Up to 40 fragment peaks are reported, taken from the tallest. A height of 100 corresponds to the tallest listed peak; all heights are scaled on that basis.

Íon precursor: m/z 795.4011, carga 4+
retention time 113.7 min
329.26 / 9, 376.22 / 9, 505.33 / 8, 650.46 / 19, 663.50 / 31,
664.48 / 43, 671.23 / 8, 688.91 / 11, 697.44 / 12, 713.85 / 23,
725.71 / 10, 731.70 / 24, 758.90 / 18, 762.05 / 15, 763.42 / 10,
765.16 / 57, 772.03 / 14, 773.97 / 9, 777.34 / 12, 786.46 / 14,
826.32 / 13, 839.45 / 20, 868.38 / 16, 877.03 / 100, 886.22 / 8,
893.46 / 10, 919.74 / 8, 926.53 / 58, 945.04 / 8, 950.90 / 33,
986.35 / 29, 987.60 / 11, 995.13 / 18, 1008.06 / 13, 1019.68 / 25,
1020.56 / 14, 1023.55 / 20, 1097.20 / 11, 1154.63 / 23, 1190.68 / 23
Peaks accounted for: 376.22 = y1 +K(tmt); 505.33 = y2 +E; 663.50 = y4 +SA; 1019.68 = y7 +DLQ; 697.44 = y9(2+) +W(diox)R; 762.05 = y10(2+) +E; 826.32 = y11(2+) +E; 877.03 = y12(2+) +T; 926.53 = y13(2+) +V; 995.13 = y14(2+) +H; 1023.55 = y15(2+) +G; 1097.20 = y16(2+) +F; 1154.63 = y17(2+) +D; 950.90 = y22(3+); 329.26 = b1 +(tmt)-V; 1190.68 = b9; 664.48 = b10(2+) +H; 713.85 = b11(2+) +V; 893.46 = b14(2+) +TEE; 1020.56 = y7+i
Candidate peptides: {"(tmt)-VPMNTVDFGHVTEEW(diox)RDLQSAEK(tmt)": "85%"}
Mods: a TMT 6/10/11-plex tag on the N-terminus, dioxidation on W15 and a TMT 6/10/11-plex tag on K23
Monoisotopic mass: 3177.5807 Da
Error: -1.7 ppm
Share of listed intensity explained: 61%
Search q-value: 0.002
From protein: Synaptotagmin-1 (Syt1, P46096)
Position in protein: 245-267
Protein's organism: Mus musculus
Residues whose order the peaks leave open: P2-V6, W15-R16, D17-Q19, S20-A21

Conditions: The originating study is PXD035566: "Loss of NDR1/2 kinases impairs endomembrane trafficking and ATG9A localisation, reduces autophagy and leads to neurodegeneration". Source organism: Mus musculus. Sample details: strain: C57BL/6J background; material: hippocampus; time: postnatal day 20; extract: total proteome (phospho-enrichment flow-through), high-pH reversed-phase fraction; tmt mix: 5 control and 5 Ndr1/2 double knockout hippocampi; fraction: high-pH fraction 4. Digested with trypsin. Mass spectrometer Orbitrap Eclipse, fragmentation CID. Fragment masses are of low resolution, good to about 0.5 m/z.